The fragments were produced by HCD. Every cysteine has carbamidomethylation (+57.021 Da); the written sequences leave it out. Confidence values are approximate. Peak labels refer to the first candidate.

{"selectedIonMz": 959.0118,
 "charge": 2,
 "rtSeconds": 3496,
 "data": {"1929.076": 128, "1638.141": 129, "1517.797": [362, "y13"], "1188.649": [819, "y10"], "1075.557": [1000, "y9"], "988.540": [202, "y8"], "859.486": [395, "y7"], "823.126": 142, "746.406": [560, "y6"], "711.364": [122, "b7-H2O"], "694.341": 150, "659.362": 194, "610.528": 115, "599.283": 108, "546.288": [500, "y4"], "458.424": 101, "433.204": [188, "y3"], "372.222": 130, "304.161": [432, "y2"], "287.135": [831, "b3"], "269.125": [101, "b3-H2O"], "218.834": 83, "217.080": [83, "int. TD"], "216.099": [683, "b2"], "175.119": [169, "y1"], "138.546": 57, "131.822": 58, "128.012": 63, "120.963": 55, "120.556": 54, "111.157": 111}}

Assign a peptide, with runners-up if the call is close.
  TNAITDLISELSLLEER, probability 0.99

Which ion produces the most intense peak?
The ion y9 gives the peak at m/z 1075.557; it corresponds to the last 9 residues (SELSLLEER), charge 1+.

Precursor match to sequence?
Calc. m/z 959.0124, error -0.6 ppm.

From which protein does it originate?
DNA-directed RNA polymerase II subunit RPB11-b2 (POLR2J3, Q9H1A7), residues 87 to 103; the same sequence is also encoded elsewhere (other genes: 2).